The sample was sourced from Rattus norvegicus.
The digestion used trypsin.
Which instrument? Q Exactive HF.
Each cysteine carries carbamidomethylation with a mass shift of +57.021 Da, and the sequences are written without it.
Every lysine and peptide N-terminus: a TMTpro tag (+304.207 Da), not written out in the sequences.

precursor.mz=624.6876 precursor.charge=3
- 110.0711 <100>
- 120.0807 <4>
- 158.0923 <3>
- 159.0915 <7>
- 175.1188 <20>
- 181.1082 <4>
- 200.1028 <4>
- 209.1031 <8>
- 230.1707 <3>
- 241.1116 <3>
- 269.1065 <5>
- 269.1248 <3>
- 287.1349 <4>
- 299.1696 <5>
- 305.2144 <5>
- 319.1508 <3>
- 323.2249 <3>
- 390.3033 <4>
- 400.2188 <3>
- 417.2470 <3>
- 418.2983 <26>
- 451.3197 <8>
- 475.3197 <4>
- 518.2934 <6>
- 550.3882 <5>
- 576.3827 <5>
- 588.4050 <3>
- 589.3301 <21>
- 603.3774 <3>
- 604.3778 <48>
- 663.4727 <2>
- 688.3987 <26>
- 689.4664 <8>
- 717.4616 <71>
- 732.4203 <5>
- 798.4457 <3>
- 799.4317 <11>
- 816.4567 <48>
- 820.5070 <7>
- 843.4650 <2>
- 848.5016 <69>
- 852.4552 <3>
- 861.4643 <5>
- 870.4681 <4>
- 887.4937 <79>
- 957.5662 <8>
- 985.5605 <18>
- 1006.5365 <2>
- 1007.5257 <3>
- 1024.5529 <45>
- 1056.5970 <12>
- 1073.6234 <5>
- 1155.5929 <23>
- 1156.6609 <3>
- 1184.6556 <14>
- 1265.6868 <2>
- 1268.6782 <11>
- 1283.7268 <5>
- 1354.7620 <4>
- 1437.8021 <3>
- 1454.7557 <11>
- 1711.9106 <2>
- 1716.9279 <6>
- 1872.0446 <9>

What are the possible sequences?
1. LWLMHAQVATIER, 99%

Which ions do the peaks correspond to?
imm(H)	110.0711
y(1)-NH3	158.0923
imm(W)	159.0915
y(1)	175.1188
internal HA-CO	181.1082
internal AQ	200.1028
internal HA	209.1031
internal MH-CO	241.1116
internal MH	269.1065
y(2)-NH3	287.1349
internal AQV	299.1696
tag ion	305.2144
a(1)	390.3033
y(3)-NH3	400.2188
y(3)	417.2470
b(1)	418.2983
y(4)	518.2934
a(2)	576.3827
y(5)	589.3301
b(2)	604.3778
y(6)	688.3987
a(3)	689.4664
b(3)	717.4616
y(7)-H2O	798.4457
y(7)-NH3	799.4317
y(7)	816.4567
a(4)	820.5070
b(4)	848.5016
y(8)-NH3	870.4681
y(8)	887.4937
a(5)	957.5662
b(5)	985.5605
y(9)-H2O	1006.5365
y(9)-NH3	1007.5257
y(9)	1024.5529
b(6)	1056.5970
y(10)	1155.5929
a(7)	1156.6609
b(7)	1184.6556
y(11)	1268.6782
b(8)	1283.7268
b(9)	1354.7620
b(10)-H2O	1437.8021
y(12)	1454.7557
prec	1872.0446

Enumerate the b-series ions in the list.
b1, b2, b3, b4, b5, b6, b7, b8 and b9.

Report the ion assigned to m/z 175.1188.
It is y(1) at m/z 175.1188: the last residue (R), charge 1+.

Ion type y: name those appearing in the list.
y1, y3, y4, y5, y6, y7, y8, y9, y10, y11 and y12.